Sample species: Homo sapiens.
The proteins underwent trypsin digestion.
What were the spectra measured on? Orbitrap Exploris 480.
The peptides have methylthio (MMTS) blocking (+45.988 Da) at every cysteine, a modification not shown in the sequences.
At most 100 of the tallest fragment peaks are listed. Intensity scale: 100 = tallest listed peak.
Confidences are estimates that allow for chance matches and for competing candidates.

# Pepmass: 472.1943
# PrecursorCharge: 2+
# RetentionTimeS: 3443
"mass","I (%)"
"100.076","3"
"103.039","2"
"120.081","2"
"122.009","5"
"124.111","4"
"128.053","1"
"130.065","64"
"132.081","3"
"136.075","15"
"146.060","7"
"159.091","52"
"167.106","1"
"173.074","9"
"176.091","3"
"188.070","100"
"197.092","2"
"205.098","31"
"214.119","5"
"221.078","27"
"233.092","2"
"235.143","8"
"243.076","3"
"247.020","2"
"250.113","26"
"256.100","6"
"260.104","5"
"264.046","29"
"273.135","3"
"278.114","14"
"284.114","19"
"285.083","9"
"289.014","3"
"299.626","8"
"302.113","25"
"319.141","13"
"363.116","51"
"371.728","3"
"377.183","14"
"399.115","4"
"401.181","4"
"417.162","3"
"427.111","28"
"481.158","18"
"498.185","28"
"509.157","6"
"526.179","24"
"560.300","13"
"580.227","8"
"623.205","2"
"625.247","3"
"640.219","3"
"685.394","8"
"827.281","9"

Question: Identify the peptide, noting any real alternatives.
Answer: VCNYVNW - probable

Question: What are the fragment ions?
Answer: 136.075 -> immonium Y; 159.091 -> immonium W; 205.098 -> y1; 221.078 -> a2; 302.113 -> y2-NH3; 319.141 -> y2; 363.116 -> b3; 377.183 -> NYV internal; 401.181 -> y3-NH3; 427.111 -> CNY internal; 498.185 -> a4; 509.157 -> b4-NH3; 526.179 -> b4; 625.247 -> b5; 827.281 -> y6-NH3

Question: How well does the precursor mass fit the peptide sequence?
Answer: Compared with the calculated m/z (472.1937), the error amounts to +1.3 ppm.